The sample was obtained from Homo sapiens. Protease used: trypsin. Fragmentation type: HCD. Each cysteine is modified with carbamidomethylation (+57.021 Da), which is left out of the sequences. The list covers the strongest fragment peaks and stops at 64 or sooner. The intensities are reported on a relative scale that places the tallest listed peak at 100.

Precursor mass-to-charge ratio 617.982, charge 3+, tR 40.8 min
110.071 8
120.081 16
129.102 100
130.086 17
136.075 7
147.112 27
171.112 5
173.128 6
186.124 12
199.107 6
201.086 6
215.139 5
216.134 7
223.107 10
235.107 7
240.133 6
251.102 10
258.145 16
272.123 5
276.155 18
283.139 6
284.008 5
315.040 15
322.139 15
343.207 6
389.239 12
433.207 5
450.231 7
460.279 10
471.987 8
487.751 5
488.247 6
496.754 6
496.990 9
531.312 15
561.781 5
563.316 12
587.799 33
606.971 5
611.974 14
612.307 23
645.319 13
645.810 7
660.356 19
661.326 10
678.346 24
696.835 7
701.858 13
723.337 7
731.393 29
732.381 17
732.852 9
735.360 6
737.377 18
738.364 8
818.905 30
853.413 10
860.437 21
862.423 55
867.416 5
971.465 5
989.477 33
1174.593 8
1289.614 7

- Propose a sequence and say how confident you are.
  1. KSYALDGKEEAEAALEK (prob. 99%)

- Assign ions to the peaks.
  - y(1), 147.112
- y(2), 276.155
- y(3), 389.239
- y(4), 460.279
- y(5), 531.312
- y(6), 660.356
- y(7), 731.393
- y(8), 860.437
- y(9), 989.477
- y(11), 1174.593
- y(11)++, 587.799
- y(12), 1289.614
- y(12)++, 645.319
- y(13)++, 701.858
- y(14)++, 737.377
- y(15)++, 818.905
- y(16)++, 862.423
- b(2), 216.134
- b(4), 450.231
- b(5), 563.316
- b(6), 678.346
- b(7), 735.360
- b(9)++, 496.754
- b(12)++, 661.326
- b(13)++, 696.835
- b(16)++, 853.413
- y(1)-H2O, 129.102
- y(1)-NH3, 130.086
- y(2)-H2O, 258.145
- y(9)-H2O, 971.465
- b(2)-NH3, 199.107
- b(4)-NH3, 433.207
- b(9)-H2O++, 487.751
- b(9)-NH3++, 488.247
- b(14)-H2O++, 723.337
- prec-H2O+++, 611.974
- prec-NH3+++, 612.307
- int(GK), 186.124
- int(EA), 201.086
- int(SY-CO), 223.107
- int(YA), 235.107
- int(SY), 251.102
- int(AEA), 272.123
- int(SYA), 322.139
- Imm-Y, 136.075

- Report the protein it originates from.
  Regulator of microtubule dynamics protein 3 (RMDN3, Q96TC7), residues 298 to 314.